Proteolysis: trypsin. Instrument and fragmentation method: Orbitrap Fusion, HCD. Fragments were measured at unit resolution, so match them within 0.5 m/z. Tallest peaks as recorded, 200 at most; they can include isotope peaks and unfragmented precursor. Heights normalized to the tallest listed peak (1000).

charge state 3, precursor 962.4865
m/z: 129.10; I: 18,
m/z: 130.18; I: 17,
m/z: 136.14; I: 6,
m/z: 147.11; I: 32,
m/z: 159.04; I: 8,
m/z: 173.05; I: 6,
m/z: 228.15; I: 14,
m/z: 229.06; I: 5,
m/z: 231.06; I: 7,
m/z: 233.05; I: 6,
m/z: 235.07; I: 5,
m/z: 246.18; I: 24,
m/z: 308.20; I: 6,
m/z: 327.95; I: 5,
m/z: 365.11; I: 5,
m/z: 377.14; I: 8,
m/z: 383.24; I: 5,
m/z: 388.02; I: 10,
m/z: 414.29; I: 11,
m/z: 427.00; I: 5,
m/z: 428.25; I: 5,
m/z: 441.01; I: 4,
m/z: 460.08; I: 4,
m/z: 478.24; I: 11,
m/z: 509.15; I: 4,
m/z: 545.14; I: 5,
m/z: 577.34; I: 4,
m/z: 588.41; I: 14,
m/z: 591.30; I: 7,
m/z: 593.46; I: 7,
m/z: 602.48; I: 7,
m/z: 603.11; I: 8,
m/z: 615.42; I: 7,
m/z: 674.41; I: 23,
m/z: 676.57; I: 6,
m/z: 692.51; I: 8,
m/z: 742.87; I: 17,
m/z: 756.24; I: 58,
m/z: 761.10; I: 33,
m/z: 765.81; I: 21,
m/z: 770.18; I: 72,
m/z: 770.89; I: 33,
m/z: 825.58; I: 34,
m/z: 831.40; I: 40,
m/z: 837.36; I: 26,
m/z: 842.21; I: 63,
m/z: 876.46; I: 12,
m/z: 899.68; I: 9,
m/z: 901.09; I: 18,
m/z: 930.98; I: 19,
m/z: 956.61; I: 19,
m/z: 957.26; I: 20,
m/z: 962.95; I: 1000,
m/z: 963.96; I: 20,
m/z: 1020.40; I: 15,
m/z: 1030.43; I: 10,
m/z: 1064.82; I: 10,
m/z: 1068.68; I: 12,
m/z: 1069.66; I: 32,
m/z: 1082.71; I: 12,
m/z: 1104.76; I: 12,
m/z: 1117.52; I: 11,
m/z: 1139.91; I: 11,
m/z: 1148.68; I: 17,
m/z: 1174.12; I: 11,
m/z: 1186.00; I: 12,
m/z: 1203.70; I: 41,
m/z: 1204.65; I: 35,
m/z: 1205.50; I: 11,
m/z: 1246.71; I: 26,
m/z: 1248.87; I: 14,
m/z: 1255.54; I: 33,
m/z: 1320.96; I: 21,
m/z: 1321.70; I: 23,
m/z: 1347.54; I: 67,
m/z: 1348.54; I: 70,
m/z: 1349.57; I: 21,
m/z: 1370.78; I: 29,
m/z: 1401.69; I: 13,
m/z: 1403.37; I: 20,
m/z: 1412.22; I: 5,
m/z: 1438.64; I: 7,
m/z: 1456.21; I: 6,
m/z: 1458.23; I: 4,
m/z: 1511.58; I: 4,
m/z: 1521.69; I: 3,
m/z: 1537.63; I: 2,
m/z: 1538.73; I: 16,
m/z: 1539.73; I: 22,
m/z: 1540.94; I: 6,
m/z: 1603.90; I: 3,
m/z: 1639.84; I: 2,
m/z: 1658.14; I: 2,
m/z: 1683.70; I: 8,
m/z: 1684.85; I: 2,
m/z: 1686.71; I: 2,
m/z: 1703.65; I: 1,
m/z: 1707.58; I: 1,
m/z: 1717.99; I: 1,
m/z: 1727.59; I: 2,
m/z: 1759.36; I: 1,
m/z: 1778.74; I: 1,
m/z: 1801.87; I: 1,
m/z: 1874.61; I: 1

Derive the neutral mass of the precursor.
The neutral mass is 2884.438 Da, from (m/z − 1.00728) × 3.

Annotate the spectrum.
b14^2: 770.18
y13 isotope: 1348.54
y13: 1347.54
y16^2: 842.21
b11: 1203.70
b24^2: 1255.54
y22^3: 770.89
b14-18^2: 761.10
y1: 147.11
b24^3: 837.36
y2: 246.18
y13^2: 674.41
b25^2: 1320.96
b22^3: 765.81
prec-18^3: 956.61
y1-18: 129.10
y14^2: 742.87
b14: 1538.73
y10: 1020.40
y2-18: 228.15
b13: 1401.69
b4: 414.29
y4: 478.24
y11-18: 1117.52
b13-18^2: 692.51
y3: 377.14
b11^2: 602.48
y5: 591.30
imm(Y): 136.14
b5: 577.34
b9^2: 509.15
b14-17: 1521.69

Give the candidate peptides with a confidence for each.
IGQDYKGRVSVPTHPDDVGDASLTMVK
Reliability: 99%